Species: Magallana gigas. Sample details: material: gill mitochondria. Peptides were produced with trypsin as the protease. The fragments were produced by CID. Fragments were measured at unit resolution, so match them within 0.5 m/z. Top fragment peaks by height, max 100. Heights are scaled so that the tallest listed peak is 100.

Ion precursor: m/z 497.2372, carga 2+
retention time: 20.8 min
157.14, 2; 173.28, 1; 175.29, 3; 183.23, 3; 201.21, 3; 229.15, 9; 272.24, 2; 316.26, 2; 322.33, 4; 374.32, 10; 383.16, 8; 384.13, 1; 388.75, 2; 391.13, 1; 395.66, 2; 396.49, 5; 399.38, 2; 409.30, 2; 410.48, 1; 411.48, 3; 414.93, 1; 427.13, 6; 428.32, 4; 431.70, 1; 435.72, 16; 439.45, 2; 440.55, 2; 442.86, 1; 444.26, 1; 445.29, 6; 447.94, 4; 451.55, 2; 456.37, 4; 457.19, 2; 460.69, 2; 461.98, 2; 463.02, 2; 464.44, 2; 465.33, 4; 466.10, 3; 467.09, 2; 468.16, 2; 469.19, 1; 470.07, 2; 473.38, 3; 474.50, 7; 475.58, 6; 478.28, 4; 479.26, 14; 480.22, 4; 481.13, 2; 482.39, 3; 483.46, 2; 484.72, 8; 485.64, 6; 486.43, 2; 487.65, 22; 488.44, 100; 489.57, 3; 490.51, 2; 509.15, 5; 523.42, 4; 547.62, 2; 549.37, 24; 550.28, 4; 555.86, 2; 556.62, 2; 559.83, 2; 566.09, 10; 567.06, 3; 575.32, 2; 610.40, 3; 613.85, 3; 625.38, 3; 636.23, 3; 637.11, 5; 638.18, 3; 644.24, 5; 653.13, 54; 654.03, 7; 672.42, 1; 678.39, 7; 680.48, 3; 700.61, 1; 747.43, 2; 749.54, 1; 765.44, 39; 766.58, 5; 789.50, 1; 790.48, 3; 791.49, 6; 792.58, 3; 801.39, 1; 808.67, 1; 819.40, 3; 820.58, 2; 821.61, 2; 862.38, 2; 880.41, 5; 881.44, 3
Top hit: IDSEGGLM(+15.99)R (99%)
Mods: oxidation on M8; Elemental formula: C39H68N12O16S; Monoisotopic mass: 992.4597 Da; Error: +0.2 ppm; Matched intensity: 40%
Ions assigned: y1+ = 175.29, a2+ = 201.21, b2+ = 229.15, y2+ = 322.33, y7-H2O++ = 374.32, b4+ = 445.29, prec-H2O++ = 488.44, y5+ = 549.37, y5+ isotope = 550.28, y6+ = 678.39, y7+ = 765.44, y7+ isotope = 766.58, b8+ = 819.40, y8+ = 880.41, y8+ isotope = 881.44